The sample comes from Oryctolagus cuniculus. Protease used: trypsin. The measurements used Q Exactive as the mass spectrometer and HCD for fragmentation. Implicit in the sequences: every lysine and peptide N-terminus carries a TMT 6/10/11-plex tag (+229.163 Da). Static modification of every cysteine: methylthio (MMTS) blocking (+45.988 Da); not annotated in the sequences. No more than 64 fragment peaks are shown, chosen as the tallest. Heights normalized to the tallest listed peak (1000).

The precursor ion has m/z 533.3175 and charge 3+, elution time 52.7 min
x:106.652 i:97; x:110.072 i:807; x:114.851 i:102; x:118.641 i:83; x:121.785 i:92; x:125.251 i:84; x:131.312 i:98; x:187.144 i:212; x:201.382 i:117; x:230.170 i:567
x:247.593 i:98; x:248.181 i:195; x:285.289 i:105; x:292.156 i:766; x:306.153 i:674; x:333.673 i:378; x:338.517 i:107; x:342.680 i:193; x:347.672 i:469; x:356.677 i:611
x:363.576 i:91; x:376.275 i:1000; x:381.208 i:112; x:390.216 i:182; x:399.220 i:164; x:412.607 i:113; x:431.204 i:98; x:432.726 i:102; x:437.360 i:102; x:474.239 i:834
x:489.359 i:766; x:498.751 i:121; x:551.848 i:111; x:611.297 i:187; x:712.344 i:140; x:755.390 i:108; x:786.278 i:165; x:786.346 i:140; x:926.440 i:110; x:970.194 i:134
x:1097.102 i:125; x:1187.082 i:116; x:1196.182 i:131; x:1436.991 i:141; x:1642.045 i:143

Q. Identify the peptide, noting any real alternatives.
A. EDHTLGNIIK (prob. 0.99)

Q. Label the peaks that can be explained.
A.
| m/z | ion |
|---|---|
| 110.07 | imm. H |
| 230.17 | cleaved tag |
| 306.15 | b3^2 |
| 347.67 | b4-H2O^2 |
| 356.68 | b4^2 |
| 376.28 | y1 |
| 432.73 | b6-H2O^2 |
| 474.24 | b2 |
| 489.36 | y2 |
| 498.75 | b7^2 |
| 611.30 | b3 |
| 712.34 | b4 |

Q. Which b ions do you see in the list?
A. b2, b3, b4 and b7.

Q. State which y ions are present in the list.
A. y1 and y2.

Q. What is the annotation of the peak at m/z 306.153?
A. The peak at m/z 306.153 is the ion b3^2, which here means the first 3 residues (EDH), charge 2+.

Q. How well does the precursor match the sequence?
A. The calculated m/z is 533.3153, so the error is +4.1 ppm.